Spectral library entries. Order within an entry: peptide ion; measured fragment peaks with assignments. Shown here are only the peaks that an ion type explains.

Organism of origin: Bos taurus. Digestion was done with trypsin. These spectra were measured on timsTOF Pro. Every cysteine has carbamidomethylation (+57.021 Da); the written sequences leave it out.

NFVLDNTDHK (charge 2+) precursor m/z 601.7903
262.117	10	b2
284.170	5	y2
343.171	4	b3-18
361.186	32	b3
381.184	4	y3-18
468.182	7	internal NTDH
482.233	6	y4-18
500.244	14	y4
614.286	15	y5
712.288	15	y6-17
729.311	74	y6
824.391	5	y7-18
842.393	100	y7
919.413	4	b8
941.462	81	y8
Estimated probability: 99%

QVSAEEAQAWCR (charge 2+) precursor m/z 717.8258
200.142	3	a2
288.118	11	internal SAE
297.151	4	b3-18
298.137	8	b3-17
335.146	10	y2
368.191	14	b4-18
369.177	19	b4-17
498.219	38	b5-17
521.225	44	y3
575.229	4	y4-17
592.262	48	y4
627.260	13	b6-17
644.281	11	b6
697.308	12	b7-18
703.302	4	y5-17
715.318	6	b7
720.320	52	y5
791.360	54	y6
896.399	11	b9-18
902.384	11	y7-18
903.381	12	y7-17
920.403	57	y7
1049.444	42	y8
1120.479	27	y9
1207.516	100	y10
Estimated probability: 99%

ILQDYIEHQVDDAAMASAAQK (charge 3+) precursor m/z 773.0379
346.207	7	y3
504.278	14	y5
520.234	6	internal LQDY
575.310	32	y6
633.320	6	b5
697.647	5	y19(3+)
706.346	43	y7
721.832	8	y14(2+)
735.341	8	b12(2+)
735.846	9	b12(2+)+i
777.384	11	y8
848.419	10	y9
963.448	12	y10
1078.472	8	y11
1079.466	10	y11+i
1177.537	9	y12
1540.716	11	b13
1962.875	80	y18
2073.896	32	y19-17
2090.927	100	y19
2204.005	60	y20
Estimated probability: 99%

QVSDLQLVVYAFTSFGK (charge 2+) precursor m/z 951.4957
412.179	9	b4-18
413.163	9	b4-17
430.189	18	b4
526.246	11	b5-17
539.273	16	y5
543.280	10	b5
653.313	32	b6-18
671.326	24	b6
686.351	17	y6
757.375	38	y7
767.391	34	b7-17
784.419	17	b7
883.483	25	b8
920.451	33	y8
982.556	26	b9
1019.510	18	y9
1020.516	18	y9+i
1118.578	62	y10
1231.647	17	y11
1901.979	100	precursor
Estimated probability: 99%

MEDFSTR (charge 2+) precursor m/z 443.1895
233.093	8	a2
259.136	2	y2-17
276.167	8	y2
376.118	2	b3
392.143	2	internal EDF
479.174	2	internal EDFS
492.256	5	y4-18
510.263	41	y4
607.281	3	y5-18
608.274	3	y5-17
625.293	40	y5
736.326	21	y6-18
754.331	100	y6
Estimated probability: 95%

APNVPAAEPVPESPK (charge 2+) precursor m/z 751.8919
244.165	5	y2
266.111	4	b3-17
283.139	18	b3
354.215	22	a4
382.207	53	b4
479.263	3	b5
550.293	4	b6
557.290	37	y5
847.425	3	b9
882.443	10	y8
946.493	6	b10
953.493	10	y9
1024.520	5	y10
1103.577	2	y11-18
1104.579	3	y11-17
1121.585	100	y11
1220.660	25	y12
1502.776	32	precursor
Estimated probability: 99%